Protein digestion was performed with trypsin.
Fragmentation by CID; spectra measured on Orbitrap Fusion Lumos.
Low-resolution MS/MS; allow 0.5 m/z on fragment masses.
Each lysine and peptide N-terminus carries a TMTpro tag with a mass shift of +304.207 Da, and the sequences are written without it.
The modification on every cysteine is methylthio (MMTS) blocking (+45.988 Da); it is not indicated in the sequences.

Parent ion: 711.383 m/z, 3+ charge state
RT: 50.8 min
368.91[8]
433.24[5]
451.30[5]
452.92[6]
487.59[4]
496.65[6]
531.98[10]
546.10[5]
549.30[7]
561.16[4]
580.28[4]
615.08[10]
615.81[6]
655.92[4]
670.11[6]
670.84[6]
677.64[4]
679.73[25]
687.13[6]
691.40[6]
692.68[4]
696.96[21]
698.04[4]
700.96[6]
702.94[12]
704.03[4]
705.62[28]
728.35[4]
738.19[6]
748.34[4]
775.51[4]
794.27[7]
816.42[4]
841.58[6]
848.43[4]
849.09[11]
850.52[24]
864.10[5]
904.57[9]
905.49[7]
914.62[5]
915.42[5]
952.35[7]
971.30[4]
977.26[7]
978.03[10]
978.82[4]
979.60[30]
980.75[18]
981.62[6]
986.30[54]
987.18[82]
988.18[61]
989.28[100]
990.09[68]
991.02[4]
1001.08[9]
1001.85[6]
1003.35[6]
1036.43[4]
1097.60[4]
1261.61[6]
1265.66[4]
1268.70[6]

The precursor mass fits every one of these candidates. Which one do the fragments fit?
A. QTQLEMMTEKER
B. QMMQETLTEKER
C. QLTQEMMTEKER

The answer is C.

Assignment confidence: 99%
Fragment assignments: 979.60 (b11^2); 705.62 (precursor-H2O^3); 679.73 (y8^2); 850.52 (y11^2); 615.08 (y7^2); 904.57 (b5); 549.30 (y6^2); 1097.60 (y6); 775.51 (b4)